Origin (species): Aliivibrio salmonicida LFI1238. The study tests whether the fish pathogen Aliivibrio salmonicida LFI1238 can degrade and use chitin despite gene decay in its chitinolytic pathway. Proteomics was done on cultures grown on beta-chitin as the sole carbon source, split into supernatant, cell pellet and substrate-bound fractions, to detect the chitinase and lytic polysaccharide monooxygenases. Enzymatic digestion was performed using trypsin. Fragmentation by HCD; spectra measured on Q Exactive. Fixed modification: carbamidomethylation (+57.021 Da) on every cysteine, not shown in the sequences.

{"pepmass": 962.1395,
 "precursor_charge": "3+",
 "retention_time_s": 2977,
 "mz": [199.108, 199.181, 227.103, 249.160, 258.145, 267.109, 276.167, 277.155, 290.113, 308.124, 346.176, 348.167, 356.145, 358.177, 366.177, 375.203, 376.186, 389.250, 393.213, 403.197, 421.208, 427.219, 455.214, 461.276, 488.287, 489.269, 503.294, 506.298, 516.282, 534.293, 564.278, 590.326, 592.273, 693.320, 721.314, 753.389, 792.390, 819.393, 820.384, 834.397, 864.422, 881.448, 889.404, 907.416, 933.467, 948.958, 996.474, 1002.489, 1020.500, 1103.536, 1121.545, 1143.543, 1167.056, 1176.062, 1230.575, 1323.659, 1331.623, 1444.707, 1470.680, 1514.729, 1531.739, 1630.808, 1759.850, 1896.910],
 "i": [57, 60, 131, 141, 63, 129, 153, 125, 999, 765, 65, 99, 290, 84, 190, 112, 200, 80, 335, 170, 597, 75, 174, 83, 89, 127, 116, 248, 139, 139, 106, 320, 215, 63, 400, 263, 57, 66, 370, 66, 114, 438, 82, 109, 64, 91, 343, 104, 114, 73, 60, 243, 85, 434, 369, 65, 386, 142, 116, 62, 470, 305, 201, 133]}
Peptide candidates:
#1 GSYLLPEEVHEVSLTSFDQYSNLTR - 0.99
Modifications: none
Elemental formula: C128H194N32O44
Precursor mass error: +1.4 ppm
Explained intensity: 81%
Bonds covered: 18 of 24
Protein: LPS-assembly lipoprotein LptE (lptE, B6EIN1)
Protein positions: 36-60
Organism: Aliivibrio salmonicida
Measured neutral mass: 2883.397 Da
Fragment assignments: 290.113 (b3-H2O), 308.124 (b3), 421.208 (b4), 1531.739 (y13), 881.448 (y7), 1176.062 (y20^2+), 721.314 (int PEEVHE), 1331.623 (y11), 1230.575 (y10), 996.474 (y8), 393.213 (a4), 590.326 (y5), 1630.808 (y14), 356.145 (int PEE), 753.389 (y6), 506.298 (a5), 1143.543 (y9), 592.273 (int PEEVH), 1759.850 (y15), 366.177 (int EVH), 455.214 (int PEEV), 403.197 (b4-H2O), 276.167 (y2), 1444.707 (y12), 249.160 (int YL-CO), 516.282 (b5-H2O), 534.293 (b5), 1896.910 (y16), 227.103 (int PE), 267.109 (int HE), 277.155 (int YL), 503.294 (y4), 864.422 (y7-NH3), 1002.489 (b18^2+), 348.167 (int EVH-H2O), 948.958 (y16^2+), 1167.056 (y20-H2O^2+), 389.250 (y3), 199.108 (int PE-CO)